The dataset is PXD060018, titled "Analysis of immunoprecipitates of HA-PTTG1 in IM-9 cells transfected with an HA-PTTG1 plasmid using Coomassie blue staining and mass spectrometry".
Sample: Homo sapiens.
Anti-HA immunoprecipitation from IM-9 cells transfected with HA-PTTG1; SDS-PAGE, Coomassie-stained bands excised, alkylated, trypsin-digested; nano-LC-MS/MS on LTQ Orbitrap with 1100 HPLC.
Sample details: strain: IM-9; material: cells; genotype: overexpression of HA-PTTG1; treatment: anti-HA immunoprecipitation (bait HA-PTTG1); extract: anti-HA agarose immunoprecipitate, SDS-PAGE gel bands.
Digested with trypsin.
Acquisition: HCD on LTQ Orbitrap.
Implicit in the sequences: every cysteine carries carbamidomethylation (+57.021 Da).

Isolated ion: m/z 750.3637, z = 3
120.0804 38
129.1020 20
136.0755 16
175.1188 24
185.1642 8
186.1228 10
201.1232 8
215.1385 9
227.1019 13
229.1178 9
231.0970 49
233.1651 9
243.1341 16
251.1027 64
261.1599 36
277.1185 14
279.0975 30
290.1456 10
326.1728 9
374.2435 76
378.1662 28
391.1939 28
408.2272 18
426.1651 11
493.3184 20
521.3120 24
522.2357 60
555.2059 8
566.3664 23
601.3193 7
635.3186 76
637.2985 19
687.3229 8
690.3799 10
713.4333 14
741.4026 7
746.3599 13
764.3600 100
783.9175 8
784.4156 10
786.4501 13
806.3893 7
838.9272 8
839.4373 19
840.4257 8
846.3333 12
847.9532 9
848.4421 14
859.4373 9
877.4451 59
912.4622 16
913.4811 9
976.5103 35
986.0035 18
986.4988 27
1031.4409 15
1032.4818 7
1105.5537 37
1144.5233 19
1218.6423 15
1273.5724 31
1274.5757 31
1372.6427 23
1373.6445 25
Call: DYFEQYGKIEVIEIMTDR
Estimated confidence: 99%
Mods: none; Mass error: -1.3 ppm; Matched intensity: 69%; Bond coverage: 15 of 17; Order not shown by the fragments: D1-Y2, G7-K8
Fragment annotation: 120.0804 imm(F), 136.0755 imm(Y), 175.1188 y1, 186.1228 int(GK), 201.1232 int(EV-28), 215.1385 int(IE-28), 229.1178 int(EV), 243.1341 int(IE), 251.1027 a2, 277.1185 int(FE), 279.0975 b2, 290.1456 y2, 391.1939 y3, 426.1651 b3, 522.2357 y4, 555.2059 b4, 635.3186 y5, 637.2985 b10^2, 746.3599 y6-18, 764.3600 y6, 783.9175 y13^2, 784.4156 y13^2 M+1, 838.9272 y14-18^2, 839.4373 y14-17^2, 846.3333 b6, 847.9532 y14^2, 859.4373 y7-18, 877.4451 y7, 912.4622 y15^2, 976.5103 y8, 986.0035 y16^2, 986.4988 y16^2 M+1, 1031.4409 b8, 1105.5537 y9, 1144.5233 b9, 1218.6423 y10, 1273.5724 b10, 1274.5757 b10 M+1, 1372.6427 b11, 1373.6445 b11 M+1